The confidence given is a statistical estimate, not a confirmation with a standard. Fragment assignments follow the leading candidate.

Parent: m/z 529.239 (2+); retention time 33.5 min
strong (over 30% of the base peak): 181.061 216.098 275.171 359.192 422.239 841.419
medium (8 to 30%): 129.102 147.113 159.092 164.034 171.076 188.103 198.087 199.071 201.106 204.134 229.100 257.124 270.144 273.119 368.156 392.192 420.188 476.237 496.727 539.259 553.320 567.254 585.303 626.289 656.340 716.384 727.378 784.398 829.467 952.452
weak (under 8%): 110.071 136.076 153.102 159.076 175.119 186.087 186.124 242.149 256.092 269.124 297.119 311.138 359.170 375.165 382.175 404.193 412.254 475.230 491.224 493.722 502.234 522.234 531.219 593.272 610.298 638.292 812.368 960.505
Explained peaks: y1 +R 175.119 | y4 +YNS 539.259 | y5 +S 626.289 | y6 +W 812.368 | b2 +TG 159.076 | y3-NH3 359.170 | y4-NH3 522.234 | Y immonium 136.076 | W immonium 159.092
Plausible peptides: {"TGSWSYNSR": 0.90}
Mods: none | Calculated monoisotopic mass: 1056.4625 Da | Matched intensity: 9% | Bond coverage: 5 of 8 | Source protein: Coatomer subunit delta (A0A0F7SJT5) | Position in protein: 447-455 | Observed mass: 1056.463 Da | Termini: one end was not made by the enzyme

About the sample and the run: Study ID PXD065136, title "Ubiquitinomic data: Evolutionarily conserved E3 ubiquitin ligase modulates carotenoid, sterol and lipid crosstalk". The sample material stems from Phaffia rhodozyma. The sample: strain: CBS 6938; genotype: wild type; material: cells; time: 12 h culture; extract: K-ε-GG ubiquitin remnant peptide enrichment. Digestion enzyme: trypsin. The mass spectrometer used was Q Exactive HF-X, with HCD as the fragmentation method.